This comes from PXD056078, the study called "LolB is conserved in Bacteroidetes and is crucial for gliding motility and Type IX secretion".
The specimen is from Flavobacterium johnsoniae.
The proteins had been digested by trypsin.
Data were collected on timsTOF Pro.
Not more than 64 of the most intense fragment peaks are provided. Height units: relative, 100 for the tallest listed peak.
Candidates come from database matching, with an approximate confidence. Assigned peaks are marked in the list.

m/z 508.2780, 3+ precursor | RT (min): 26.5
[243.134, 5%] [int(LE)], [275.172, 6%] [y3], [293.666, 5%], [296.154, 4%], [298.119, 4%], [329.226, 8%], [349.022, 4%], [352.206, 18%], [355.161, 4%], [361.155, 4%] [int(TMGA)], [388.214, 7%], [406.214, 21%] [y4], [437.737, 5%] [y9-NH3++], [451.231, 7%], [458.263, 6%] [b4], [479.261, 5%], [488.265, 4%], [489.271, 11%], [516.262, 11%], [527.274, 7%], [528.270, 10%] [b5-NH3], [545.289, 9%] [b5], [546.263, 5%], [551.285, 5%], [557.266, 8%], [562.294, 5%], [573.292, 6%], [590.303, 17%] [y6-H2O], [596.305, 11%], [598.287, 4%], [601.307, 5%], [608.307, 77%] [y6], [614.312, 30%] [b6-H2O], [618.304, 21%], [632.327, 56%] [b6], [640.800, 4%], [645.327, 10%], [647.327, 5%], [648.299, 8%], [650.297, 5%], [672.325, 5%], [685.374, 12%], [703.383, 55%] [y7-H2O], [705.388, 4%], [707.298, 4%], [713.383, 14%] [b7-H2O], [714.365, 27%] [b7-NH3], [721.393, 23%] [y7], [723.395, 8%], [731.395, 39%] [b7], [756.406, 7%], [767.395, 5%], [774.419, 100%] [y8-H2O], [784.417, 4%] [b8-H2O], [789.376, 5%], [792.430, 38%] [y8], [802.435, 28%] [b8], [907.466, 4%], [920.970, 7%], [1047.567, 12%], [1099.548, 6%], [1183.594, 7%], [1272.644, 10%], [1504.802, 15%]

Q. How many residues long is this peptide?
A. The peptide has 15 residues.

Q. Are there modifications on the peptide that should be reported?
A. No.

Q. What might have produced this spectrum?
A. SKLESSVAITTMGAK (prob. 0.99)

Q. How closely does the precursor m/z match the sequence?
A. Computed m/z 508.2764, giving +3.2 ppm error.

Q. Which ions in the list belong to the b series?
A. b4, b5, b6, b7 and b8.